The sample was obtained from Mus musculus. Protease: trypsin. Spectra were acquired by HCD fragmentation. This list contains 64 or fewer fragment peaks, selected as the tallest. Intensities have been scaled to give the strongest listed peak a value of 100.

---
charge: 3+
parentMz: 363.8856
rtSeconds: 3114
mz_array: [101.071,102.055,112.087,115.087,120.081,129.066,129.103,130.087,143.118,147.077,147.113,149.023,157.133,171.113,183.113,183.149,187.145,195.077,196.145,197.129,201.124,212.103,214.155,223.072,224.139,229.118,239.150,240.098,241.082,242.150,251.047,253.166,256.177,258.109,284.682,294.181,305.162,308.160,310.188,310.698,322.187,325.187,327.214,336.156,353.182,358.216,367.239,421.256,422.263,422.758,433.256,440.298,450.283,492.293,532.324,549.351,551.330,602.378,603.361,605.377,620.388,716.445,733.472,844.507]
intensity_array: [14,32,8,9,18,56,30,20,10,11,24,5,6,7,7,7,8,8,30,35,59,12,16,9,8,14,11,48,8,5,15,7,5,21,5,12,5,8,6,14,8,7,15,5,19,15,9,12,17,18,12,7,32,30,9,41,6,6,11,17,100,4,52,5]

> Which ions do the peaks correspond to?
147.113 -> y_1, 294.181 -> y_2, 450.283 -> y_3, 549.351 -> y_4, 620.388 -> y_5, 310.698 -> y_5++, 733.472 -> y_6, 367.239 -> y_6++, 229.118 -> b_2, 129.103 -> y_1-H2O, 130.087 -> y_1-NH3, 433.256 -> y_3-NH3, 532.324 -> y_4-NH3, 603.361 -> y_5-NH3, 716.445 -> y_6-NH3, 844.507 -> y_7-NH3, 422.758 -> y_7-NH3++, 201.124 -> a_2, 143.118 -> internal AV-CO, 171.113 -> internal AV, 214.155 -> internal QL-CO, 240.098 -> internal EQ-H2O, 242.150 -> internal QL, 256.177 -> internal VR, 258.109 -> internal EQ, 327.214 -> internal AVR, 440.298 -> internal LAVR, 101.071 -> immonium Q, 102.055 -> immonium E, 112.087 -> immonium R-NH3, 120.081 -> immonium F

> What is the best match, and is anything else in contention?
VEQLAVRFK
How sure: 0.99

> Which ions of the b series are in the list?
b2.

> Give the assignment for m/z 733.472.
The peak at m/z 733.472 is assigned to y_6, which represents the last 6 residues (LAVRFK), charge 1+.

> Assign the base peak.
m/z 620.388 corresponds to y_5, i.e. the last 5 residues (AVRFK), charge 1+.

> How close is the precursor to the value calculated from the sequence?
Calculated m/z: 363.8854; error: +0.7 ppm.